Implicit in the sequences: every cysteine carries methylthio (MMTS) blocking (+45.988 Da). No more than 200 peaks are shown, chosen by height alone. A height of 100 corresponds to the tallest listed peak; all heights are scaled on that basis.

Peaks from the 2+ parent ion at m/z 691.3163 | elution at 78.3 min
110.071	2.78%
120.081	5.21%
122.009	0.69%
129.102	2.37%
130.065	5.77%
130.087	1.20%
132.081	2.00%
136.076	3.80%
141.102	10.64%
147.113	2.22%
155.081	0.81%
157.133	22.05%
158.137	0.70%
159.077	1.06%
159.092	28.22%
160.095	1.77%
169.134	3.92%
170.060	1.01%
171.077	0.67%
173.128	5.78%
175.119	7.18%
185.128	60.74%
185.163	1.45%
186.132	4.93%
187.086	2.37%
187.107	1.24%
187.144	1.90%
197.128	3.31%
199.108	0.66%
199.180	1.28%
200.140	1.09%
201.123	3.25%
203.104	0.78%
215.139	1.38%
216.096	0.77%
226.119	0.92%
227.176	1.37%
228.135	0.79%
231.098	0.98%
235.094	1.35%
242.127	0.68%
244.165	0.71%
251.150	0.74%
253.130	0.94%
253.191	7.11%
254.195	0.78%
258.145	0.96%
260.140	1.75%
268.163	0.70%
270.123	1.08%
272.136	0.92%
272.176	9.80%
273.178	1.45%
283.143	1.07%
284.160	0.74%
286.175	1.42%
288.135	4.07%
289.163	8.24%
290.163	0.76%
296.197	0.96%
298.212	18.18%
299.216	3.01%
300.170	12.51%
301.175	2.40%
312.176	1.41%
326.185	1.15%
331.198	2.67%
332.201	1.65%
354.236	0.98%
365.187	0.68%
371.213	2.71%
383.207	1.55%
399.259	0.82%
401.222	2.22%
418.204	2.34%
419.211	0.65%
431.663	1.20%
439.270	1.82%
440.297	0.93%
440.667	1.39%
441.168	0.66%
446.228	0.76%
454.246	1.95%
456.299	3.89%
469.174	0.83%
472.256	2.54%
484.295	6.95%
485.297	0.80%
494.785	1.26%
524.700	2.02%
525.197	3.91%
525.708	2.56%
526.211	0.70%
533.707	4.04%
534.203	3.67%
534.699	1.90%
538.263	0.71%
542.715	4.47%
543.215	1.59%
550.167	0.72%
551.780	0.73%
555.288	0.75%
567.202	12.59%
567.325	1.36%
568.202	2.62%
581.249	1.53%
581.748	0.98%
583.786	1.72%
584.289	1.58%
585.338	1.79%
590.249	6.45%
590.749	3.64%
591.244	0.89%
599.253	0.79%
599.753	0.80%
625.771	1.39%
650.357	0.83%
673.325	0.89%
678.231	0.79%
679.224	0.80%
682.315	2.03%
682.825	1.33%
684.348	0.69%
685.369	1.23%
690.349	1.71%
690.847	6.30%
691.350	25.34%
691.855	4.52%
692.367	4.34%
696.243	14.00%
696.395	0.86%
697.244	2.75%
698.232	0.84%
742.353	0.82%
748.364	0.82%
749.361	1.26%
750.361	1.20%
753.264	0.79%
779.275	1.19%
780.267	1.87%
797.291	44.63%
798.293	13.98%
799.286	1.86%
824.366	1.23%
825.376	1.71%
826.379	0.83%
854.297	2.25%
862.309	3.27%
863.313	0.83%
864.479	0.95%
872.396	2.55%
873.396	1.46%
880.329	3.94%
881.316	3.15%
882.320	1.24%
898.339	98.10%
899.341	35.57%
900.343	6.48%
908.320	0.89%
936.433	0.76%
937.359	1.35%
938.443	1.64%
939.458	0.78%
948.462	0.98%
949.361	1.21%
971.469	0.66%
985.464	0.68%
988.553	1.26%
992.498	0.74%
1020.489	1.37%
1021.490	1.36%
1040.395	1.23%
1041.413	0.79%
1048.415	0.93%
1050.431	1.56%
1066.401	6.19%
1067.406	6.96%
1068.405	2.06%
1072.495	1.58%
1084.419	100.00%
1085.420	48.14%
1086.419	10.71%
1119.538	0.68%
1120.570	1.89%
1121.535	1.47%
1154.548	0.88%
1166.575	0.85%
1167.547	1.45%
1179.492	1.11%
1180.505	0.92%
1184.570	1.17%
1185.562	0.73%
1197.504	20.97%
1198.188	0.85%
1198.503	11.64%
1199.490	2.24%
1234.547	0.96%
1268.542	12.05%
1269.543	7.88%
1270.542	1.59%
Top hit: IAIWTTECENR [near certain]
Modifications: only the fixed ones; Formula: C58H92N16O19S2; Mass error: +1.0 ppm; Intensity explained: 75%; Bonds covered: 10 of 10; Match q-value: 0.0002; Protein match: Eukaryotic translation initiation factor 4E (Eif4e, P63074); Precursor neutral mass: 1380.618 Da; Order not fixed by the main ion series: none
Annotation: y1 175.119, y2 289.163, y3 418.204, y4 567.202, y5 696.243, y6 797.291, y7 898.339, y8 1084.419, y8 2+ 542.715, y9 1197.504, y9 2+ 599.253, y10 1268.542, b2 185.128, b3 298.212, b4 484.295, b5 585.338, y2-NH3 272.136, y5-H2O 678.231, y5-NH3 679.224, y6-H2O 779.275, y6-NH3 780.267, y7-H2O 880.329, y7-NH3 881.316, y7-H2O 2+ 440.667, y8-H2O 1066.401, y8-H2O 2+ 533.707, y9-H2O 1179.492, y9-H2O 2+ 590.249, y10-H2O 2+ 625.771, b5-H2O 567.325, a2 157.133, a4 456.299, prec-H2O 2+ 682.315, int TT 203.104, int TE 231.098, int WT-CO 260.140, int WT-H2O 270.123, int IW-CO 272.176, int WT 288.135, int IW 300.170, int AIWT 472.256, imm(W) 159.092, a2 isotope 158.137, imm(W) isotope 160.095, b2 isotope 186.132, int IW-CO isotope 273.178, y2 isotope 290.163, b3 isotope 299.216, int IW isotope 301.175, y3 isotope 419.211, y7-H2O 2+ isotope 441.168, b4 isotope 485.297, y8 2+ isotope 543.215, y4 isotope 568.202, y9-H2O 2+ isotope 590.749, y9 2+ isotope 599.753, y5 isotope 697.244, y6 isotope 798.293, y7-NH3 isotope 882.320, y7 isotope 899.341, y7 2nd isotope 900.343, y8-H2O isotope 1067.406, y8-H2O 2nd isotope 1068.405, y8 isotope 1085.420, y8 2nd isotope 1086.419, y9-H2O isotope 1180.505, y9 isotope 1198.503, y10 isotope 1269.543, y10 2nd isotope 1270.542

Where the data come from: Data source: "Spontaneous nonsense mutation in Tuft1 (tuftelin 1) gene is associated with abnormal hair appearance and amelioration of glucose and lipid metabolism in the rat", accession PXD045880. Species sampled: Rattus norvegicus. Recorded for this sample: strain: BXH6 recombinant inbred; material: liver; genotype: wild type. Proteolysis was carried out with trypsin. Spectra were recorded on Orbitrap Exploris 480 using HCD fragmentation.